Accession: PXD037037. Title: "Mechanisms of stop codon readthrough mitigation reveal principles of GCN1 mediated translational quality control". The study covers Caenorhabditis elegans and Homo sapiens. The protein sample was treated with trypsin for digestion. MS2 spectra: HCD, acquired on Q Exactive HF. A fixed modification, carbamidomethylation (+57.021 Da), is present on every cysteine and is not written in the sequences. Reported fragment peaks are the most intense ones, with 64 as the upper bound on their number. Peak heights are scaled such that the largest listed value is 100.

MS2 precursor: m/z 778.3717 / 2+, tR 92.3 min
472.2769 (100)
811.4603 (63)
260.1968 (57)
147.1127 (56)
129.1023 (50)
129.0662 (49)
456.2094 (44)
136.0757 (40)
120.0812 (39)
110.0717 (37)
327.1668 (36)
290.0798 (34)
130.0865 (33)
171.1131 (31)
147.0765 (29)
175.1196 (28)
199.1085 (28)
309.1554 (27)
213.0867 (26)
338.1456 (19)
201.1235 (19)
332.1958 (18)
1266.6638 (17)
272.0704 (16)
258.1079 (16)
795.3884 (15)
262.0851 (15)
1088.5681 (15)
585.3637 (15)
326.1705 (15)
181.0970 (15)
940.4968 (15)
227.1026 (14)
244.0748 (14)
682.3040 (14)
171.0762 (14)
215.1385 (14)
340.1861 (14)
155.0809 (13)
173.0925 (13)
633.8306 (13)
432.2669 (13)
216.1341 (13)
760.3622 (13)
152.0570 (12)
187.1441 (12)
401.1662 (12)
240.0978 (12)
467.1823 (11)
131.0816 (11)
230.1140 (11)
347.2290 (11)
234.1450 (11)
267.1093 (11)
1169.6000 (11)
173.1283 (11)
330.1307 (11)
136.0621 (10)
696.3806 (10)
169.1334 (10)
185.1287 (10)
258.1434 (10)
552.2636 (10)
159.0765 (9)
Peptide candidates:
* ECPTQEPEIPDIK, high
Formula: C66H106N16O25S; Monoisotopic mass: 1554.7236 Da; Mass error: +3.4 ppm; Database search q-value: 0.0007; From protein: Delta(5) fatty acid desaturase fat-4 (fat-4, G5EG11); Location: 68-80; Residues whose order the peaks leave open: E1-C2, T4-Q5, P7-E8, P10-D11
Fragment annotation: y1-H2O at 129.10, y1-NH3 at 130.09, y1 at 147.11, y2 at 260.20, a2 at 262.09, b2-H2O at 272.07, b2 at 290.08, internal PTQ-H2O at 309.16, internal IPD at 326.17, internal PTQ at 327.17, internal PEI at 340.19, internal PTQE at 456.21, y4 at 472.28, internal PEIPD at 552.26, y5 at 585.36, y11++ at 633.83, internal PTQEPE at 682.30, y7 at 811.46, y8 at 940.50, y10 at 1169.60, y11 at 1266.66